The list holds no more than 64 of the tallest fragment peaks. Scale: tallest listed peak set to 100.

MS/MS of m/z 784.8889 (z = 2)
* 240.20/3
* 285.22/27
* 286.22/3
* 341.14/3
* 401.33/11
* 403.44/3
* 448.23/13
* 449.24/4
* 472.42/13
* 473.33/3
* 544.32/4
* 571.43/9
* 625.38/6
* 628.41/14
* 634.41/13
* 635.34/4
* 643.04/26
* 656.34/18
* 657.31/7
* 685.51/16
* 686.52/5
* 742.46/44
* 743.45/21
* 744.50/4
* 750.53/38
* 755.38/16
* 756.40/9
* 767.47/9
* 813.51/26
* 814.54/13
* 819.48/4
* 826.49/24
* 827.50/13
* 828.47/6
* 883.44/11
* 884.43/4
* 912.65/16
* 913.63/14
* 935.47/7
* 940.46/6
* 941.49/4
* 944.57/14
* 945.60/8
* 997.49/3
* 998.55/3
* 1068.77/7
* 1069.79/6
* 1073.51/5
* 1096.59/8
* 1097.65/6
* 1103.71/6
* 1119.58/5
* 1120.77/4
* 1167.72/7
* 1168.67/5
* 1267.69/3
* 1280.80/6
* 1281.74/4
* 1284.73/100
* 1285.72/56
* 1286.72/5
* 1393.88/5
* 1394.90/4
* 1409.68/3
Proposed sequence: [Carbamidomethyl]-LNPNEYFSVTTAR
ID confidence: more likely than not, 65%
Identified fragments:
b2	285.22
y4	448.23
y4 13C	449.24
b5	625.38
y6	634.41
y6 13C	635.34
y11²⁺	643.04
b7	935.47
y8	944.57
y8 13C	945.60
y9	1073.51
b9-H2O	1103.71
y11-NH3	1267.69
y11	1284.73
y11 13C	1285.72

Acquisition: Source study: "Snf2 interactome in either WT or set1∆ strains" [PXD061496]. Sample source (organism): Saccharomyces cerevisiae. The proteins had been digested by trypsin. Spectra from Orbitrap Fusion. Expect fragment mass errors of up to 0.5 m/z.